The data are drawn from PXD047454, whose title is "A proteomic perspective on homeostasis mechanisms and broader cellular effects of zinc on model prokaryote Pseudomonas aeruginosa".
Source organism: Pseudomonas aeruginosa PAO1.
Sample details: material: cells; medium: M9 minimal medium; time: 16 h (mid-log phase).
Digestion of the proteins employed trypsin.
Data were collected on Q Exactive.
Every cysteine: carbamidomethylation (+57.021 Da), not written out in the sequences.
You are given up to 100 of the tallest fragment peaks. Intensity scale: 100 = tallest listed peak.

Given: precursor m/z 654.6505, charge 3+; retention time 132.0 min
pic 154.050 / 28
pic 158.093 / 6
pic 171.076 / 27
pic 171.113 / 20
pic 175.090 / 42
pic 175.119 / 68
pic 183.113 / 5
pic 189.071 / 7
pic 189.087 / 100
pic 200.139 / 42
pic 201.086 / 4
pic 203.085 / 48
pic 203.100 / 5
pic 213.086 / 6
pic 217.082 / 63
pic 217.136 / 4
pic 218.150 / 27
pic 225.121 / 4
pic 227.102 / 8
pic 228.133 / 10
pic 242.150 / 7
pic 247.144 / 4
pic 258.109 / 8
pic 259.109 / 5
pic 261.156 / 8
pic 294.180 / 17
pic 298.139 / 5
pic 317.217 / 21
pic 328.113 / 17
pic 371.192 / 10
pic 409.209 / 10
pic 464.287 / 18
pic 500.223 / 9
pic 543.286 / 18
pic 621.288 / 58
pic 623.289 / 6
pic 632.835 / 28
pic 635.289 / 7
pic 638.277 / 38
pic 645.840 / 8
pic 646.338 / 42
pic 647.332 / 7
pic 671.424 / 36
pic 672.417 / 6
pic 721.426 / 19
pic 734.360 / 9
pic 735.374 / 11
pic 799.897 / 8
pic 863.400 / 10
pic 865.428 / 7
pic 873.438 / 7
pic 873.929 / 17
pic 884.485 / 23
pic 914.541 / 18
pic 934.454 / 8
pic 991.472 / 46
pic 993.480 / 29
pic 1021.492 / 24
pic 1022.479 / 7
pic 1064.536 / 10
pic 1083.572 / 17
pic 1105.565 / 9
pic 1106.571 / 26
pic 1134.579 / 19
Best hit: SEFGGTHYAQYGSLFVAK (very likely)
PTMs: none
Calculated monoisotopic mass: 1960.9319 Da
Matched intensity: 29%
Bonds covered: 8 of 17
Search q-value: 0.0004
Protein: Ancillary SecYEG translocon subunit (PA3801, Q9HXJ6)
Protein positions: 84-101
Organism: Pseudomonas aeruginosa
Neutral mass: 1960.930 Da
Interpreted peaks: a2 at 189.087, b2 at 217.082, y2-H2O at 200.139, y2 at 218.150, y8 at 884.485, y3 at 317.217, y7 at 721.426, y4 at 464.287, y10 at 1083.572, internal-HYAQ at 500.223, y13-NH3++ at 734.360, y15++ at 799.897, y16++ at 873.438